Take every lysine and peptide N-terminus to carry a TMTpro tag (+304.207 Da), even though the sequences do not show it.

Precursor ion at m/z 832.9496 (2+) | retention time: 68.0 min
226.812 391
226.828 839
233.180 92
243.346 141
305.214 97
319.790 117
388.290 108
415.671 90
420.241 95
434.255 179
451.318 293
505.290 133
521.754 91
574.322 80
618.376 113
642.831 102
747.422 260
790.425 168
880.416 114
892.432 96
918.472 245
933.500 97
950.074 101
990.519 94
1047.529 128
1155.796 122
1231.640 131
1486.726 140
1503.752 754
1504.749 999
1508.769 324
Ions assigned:
305.21 tag ion
434.26 b1+
505.29 b2+
574.32 y6+
618.38 b3+
747.42 b4+
918.47 y9+
933.50 b5+
990.52 b6+
1047.53 y10+
1231.64 y12+
Proposed peptides: {"EALEWGTTGAGLR": "99%"}
Formula: C67[13C]7H118N18[15N]2O23
Precursor error: -0.5 ppm
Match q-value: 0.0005
Neutral mass: 1663.885 Da

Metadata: The digesting enzyme was trypsin. MS instrument: Orbitrap Fusion Lumos.